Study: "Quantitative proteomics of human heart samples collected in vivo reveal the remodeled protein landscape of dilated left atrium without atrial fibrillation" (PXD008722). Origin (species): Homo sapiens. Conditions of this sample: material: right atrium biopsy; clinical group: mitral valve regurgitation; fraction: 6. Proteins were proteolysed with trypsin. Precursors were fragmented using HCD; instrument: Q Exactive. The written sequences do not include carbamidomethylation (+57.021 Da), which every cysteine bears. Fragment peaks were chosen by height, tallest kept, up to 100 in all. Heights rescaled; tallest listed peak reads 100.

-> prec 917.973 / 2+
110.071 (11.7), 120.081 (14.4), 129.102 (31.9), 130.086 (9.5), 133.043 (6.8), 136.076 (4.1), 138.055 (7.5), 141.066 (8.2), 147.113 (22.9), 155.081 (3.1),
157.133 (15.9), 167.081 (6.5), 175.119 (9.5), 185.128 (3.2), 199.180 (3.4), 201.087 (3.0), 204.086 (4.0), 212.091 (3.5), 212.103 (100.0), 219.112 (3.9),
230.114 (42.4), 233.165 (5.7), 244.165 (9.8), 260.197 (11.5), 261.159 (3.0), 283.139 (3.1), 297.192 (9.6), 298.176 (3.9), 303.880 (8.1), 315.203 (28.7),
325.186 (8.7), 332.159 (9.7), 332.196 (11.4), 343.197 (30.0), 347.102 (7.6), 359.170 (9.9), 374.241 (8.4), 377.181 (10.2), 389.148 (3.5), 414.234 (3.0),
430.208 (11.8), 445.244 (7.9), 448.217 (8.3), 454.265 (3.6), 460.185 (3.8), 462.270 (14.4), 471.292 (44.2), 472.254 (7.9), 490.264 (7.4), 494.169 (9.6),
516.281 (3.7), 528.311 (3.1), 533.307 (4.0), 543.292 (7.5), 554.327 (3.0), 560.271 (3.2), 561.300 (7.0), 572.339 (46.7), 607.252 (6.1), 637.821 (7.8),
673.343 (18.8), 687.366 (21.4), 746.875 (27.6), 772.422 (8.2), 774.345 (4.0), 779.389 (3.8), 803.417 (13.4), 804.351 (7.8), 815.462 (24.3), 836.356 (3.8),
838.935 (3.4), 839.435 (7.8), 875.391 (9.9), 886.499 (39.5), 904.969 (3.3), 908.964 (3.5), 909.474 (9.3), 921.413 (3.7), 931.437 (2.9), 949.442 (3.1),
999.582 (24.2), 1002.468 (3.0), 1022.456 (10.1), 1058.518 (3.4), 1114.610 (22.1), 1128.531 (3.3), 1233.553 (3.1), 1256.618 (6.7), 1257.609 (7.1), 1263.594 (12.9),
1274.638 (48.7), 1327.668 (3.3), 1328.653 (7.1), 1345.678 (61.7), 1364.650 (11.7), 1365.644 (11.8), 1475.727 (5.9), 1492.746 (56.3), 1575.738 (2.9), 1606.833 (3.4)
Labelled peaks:
147.113  y1
260.197  y2
374.241  y3
471.292  y4
572.339  y5
687.366  y6
815.462  y7
886.499  y8
999.582  y9
1114.610  y10
1274.638  y11
637.821  y11^2
1345.678  y12
673.343  y12^2
1492.746  y13
746.875  y13^2
803.417  y14^2
838.935  y15^2
230.114  b3
343.197  b4
490.264  b5
561.300  b6
836.356  b8
949.442  b9
1263.594  b12
1364.650  b13
1575.738  b15
129.102  y1-H2O
130.086  y1-NH3
454.265  y4-NH3
554.327  y5-H2O
1256.618  y11-H2O
1257.609  y11-NH3
1327.668  y12-H2O
1328.653  y12-NH3
1475.727  y13-NH3
141.066  b2-H2O
212.103  b3-H2O
325.186  b4-H2O
472.254  b5-H2O
543.292  b6-H2O
931.437  b9-H2O
1002.468  b10-H2O
315.203  a4
462.270  a5
533.307  a6
908.964  p-H2O^2
157.133  internal AI-CO
185.128  internal AI
219.112  internal FA
233.165  internal IF-CO
261.159  internal IF
332.196  internal AIF
347.102  internal ACD
389.148  internal CDI
460.185  internal ACDI
494.169  internal FACD
120.081  immonium F
133.043  immonium C(cam)
1365.644  b13 M+1
Potential peptides: {"GTAIFACDIAKDTPNIK": "99%"}
PTMs: only the fixed ones; Chemical formula: C80H131N21O26S; Calculated mass: 1833.9295 Da; Intensity explained: 80%; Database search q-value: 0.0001; From protein: Titin (TTN, Q8WZ42); Species: Homo sapiens